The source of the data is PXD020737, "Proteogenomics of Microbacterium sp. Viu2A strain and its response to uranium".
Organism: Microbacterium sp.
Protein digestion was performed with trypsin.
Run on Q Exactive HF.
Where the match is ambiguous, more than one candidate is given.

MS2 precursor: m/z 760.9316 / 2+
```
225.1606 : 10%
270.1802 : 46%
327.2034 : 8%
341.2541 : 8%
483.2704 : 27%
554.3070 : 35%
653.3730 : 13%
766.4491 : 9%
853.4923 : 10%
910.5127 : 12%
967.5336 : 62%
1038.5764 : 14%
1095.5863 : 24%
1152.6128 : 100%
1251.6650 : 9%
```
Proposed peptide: LGVVGGAGGSLVAPGGPR 99%
Chemical formula: C66H113N21O20 | Calculated mass: 1519.8471 Da | Precursor error: +1.0 ppm | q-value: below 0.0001 | Residues whose order the peaks leave open: L1-V3, G6-A7, P14-R18
Annotated peaks:
| m/z | ion |
|---|---|
| 483.2704 | y5 |
| 554.3070 | y6 +A |
| 653.3730 | y7 +V |
| 766.4491 | y8 +L |
| 853.4923 | y9 +S |
| 910.5127 | y10 +G |
| 967.5336 | y11 +G |
| 1095.5863 | y13 +GA |
| 1152.6128 | y14 +G |
| 1251.6650 | y15 +V |
| 270.1802 | b3 +LGV |
| 1038.5764 | b13 |